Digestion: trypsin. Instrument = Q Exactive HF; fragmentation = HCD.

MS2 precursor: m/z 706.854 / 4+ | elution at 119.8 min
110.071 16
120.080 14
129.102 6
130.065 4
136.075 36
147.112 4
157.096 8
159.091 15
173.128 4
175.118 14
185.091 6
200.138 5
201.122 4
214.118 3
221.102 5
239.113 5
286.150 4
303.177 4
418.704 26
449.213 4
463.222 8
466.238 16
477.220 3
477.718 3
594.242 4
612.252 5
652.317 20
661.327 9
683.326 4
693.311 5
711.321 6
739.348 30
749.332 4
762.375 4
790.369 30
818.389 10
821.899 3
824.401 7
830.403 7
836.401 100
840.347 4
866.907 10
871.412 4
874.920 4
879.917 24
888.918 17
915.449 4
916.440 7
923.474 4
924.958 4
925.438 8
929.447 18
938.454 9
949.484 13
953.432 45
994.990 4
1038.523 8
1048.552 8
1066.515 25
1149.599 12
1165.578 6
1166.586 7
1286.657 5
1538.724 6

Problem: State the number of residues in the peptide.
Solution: 22 residues long.

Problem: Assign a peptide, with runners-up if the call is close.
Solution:
#1 IFREDEYLVNMQHTVIPSWYQR 99%

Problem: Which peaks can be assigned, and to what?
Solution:
ion	m/z
y1	175.12
y2	303.18
y3	466.24
y4	652.32
y5	739.35
y6	836.40
y6++	418.70
y7	949.48
y8	1048.55
y9	1149.60
y10	1286.66
y13++	830.40
b5	661.33
b6	790.37
b7	953.43
b7++	477.22
b8	1066.52
b9	1165.58
b12	1538.72
b14++	888.92
b15++	938.45
b16++	994.99
y2-NH3	286.15
y3-NH3	449.21
y6-H2O	818.39
b14-H2O++	879.92
b15-H2O++	929.45
a6	762.38
a7	925.44
a8	1038.52
internal PS-CO	157.10
internal TV-CO	173.13
internal PS	185.09
internal TV	201.12
internal VN	214.12
internal HT-H2O	221.10
internal HT	239.11
imm(H)	110.07
imm(F)	120.08
imm(Y)	136.08
imm(W)	159.09
b7++ isotope	477.72
b9 isotope	1166.59

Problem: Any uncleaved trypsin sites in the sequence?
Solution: The peptide has 1, after R3.